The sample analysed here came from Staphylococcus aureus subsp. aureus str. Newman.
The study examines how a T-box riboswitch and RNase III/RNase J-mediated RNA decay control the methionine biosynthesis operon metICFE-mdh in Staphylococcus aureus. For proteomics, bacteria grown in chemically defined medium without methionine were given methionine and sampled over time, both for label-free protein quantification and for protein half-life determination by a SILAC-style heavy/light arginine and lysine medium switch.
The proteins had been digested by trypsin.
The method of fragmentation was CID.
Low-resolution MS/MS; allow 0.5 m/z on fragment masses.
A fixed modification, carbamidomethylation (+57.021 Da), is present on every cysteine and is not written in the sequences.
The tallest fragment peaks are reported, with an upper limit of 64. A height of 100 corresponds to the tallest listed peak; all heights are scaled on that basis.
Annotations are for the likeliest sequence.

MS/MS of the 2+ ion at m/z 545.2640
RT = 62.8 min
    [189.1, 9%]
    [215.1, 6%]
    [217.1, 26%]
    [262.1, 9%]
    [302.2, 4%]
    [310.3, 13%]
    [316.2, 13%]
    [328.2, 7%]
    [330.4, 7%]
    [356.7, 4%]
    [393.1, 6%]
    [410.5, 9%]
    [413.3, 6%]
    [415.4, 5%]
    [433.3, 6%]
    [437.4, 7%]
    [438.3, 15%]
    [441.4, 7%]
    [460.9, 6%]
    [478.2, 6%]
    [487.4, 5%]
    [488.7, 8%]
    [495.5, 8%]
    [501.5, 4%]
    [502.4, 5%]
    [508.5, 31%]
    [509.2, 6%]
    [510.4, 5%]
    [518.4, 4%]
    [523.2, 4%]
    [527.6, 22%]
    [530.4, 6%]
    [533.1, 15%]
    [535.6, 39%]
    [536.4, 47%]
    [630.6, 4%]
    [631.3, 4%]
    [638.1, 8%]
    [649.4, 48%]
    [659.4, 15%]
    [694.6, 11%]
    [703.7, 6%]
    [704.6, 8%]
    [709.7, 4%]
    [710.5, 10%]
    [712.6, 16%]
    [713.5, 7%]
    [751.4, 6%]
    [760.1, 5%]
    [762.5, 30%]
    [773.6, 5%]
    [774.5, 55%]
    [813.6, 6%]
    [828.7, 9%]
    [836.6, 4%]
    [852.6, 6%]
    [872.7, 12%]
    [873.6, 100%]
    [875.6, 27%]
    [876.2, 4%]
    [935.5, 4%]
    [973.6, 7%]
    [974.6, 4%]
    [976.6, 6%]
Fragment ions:
302.2	y2
530.4	y4
659.4	y5
330.4	y5++
774.5	y6
873.6	y7
437.4	y7++
217.1	b2
316.2	b3
935.5	b8
413.3	b4-H2O
189.1	a2
536.4	precursor-H2O++
Best hit: SEVDEEVFK(+8), probability 99%
Modifications: a heavy SILAC label on K9; Molecular formula: C41[13C]6H72N8[15N]2O19; Calculated mass: 1088.5117 Da; Precursor error: +1.6 ppm; Matched intensity: 37%; From protein: Asparagine--tRNA ligase (asnS, A6QH05); Observed mass: 1088.513 Da; Order not fixed by the main ion series: S1-E2, E6-V7